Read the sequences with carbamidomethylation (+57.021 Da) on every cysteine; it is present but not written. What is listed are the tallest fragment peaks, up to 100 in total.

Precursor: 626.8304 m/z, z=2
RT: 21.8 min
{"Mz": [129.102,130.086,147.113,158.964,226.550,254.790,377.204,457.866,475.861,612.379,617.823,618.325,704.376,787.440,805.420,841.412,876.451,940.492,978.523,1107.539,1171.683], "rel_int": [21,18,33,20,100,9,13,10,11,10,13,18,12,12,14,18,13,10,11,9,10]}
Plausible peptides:
* RFASIETATEK (confidence 90%)
Modifications: none | Calculated mass: 1251.6459 Da | Error: +0.3 ppm | Bond coverage: 4 of 10
Peak assignments:
129.10,y1-H2O
130.09,y1-NH3
147.11,y1
377.20,y3
617.82,prec-H2O²⁺
618.33,prec-NH3²⁺
704.38,b6
805.42,b7
876.45,b8

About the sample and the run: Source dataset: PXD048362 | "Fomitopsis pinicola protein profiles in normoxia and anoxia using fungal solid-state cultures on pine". The origin of the sample is Fomitopsis pinicola. The enzyme used for digestion was trypsin. Note that the instrument was Orbitrap Exploris 480.